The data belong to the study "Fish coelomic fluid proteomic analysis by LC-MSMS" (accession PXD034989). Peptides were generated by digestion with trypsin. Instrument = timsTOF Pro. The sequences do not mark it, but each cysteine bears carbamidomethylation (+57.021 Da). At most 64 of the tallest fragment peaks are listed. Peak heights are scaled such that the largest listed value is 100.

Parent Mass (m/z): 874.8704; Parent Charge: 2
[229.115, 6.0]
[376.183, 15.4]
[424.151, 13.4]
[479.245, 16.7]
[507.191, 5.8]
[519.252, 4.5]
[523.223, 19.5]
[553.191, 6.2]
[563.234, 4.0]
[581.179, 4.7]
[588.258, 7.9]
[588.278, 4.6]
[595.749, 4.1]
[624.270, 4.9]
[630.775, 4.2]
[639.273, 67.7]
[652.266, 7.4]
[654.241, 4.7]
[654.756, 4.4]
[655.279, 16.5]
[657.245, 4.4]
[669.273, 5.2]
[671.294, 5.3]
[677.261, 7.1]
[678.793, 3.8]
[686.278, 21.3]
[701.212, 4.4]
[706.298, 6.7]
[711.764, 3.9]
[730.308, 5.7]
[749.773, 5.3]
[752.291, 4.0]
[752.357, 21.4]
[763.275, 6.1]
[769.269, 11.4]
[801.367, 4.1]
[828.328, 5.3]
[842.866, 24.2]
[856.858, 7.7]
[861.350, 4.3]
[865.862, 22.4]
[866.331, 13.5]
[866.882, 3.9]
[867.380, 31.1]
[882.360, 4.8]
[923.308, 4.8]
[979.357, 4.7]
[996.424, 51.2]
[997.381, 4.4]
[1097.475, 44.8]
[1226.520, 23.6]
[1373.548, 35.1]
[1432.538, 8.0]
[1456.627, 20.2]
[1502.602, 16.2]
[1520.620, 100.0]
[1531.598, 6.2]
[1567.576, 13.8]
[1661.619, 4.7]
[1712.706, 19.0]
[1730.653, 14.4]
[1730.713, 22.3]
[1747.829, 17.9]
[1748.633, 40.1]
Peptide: VEFM(ox)ETEDICSSASK (99%)
Monoisotopic mass: 1747.7281 Da | Precursor error: -1.0 ppm | Matched intensity: 62% | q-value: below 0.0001 | Residues the ladder does not order: V1-E2, S11-K15
Peaks accounted for:
[229.115, 6.0] "b2"
[376.183, 15.4] "b3"
[424.151, 13.4] "internal EFM(ox)"
[479.245, 16.7] "y5"
[507.191, 5.8] "?"
[519.252, 4.5] "?"
[523.223, 19.5] "b4"
[553.191, 6.2] "internal EFM(ox)E"
[563.234, 4.0] "?"
[581.179, 4.7] "?"
[588.258, 7.9] "?"
[588.278, 4.6] "?"
[595.749, 4.1] "?"
[624.270, 4.9] "a5"
[630.775, 4.2] "?"
[639.273, 67.7] "y6"
[652.266, 7.4] "b5"
[654.241, 4.7] "?"
[654.756, 4.4] "?"
[655.279, 16.5] "?"
[657.245, 4.4] "?"
[669.273, 5.2] "?"
[671.294, 5.3] "?"
[677.261, 7.1] "?"
[678.793, 3.8] "?"
[686.278, 21.3] "?"
[701.212, 4.4] "?"
[706.298, 6.7] "?"
[711.764, 3.9] "?"
[730.308, 5.7] "?"
[749.773, 5.3] "?"
[752.291, 4.0] "y13-NH3^2+"
[752.357, 21.4] "y7"
[763.275, 6.1] "?"
[769.269, 11.4] "?"
[801.367, 4.1] "?"
[828.328, 5.3] "?"
[842.866, 24.2] "p-CH4SO^2+"
[856.858, 7.7] "?"
[861.350, 4.3] "?"
[865.862, 22.4] "p-H2O^2+"
[866.331, 13.5] "?"
[866.882, 3.9] "?"
[867.380, 31.1] "y8"
[882.360, 4.8] "b7"
[923.308, 4.8] "?"
[979.357, 4.7] "b8-H2O"
[996.424, 51.2] "y9"
[997.381, 4.4] "b8"
[1097.475, 44.8] "y10"
[1226.520, 23.6] "y11"
[1373.548, 35.1] "y12"
[1432.538, 8.0] "?"
[1456.627, 20.2] "y13-CH4SO"
[1502.602, 16.2] "y13-H2O"
[1520.620, 100.0] "y13"
[1531.598, 6.2] "?"
[1567.576, 13.8] "?"
[1661.619, 4.7] "?"
[1712.706, 19.0] "?"
[1730.653, 14.4] "?"
[1730.713, 22.3] "?"
[1747.829, 17.9] "?"
[1748.633, 40.1] "?"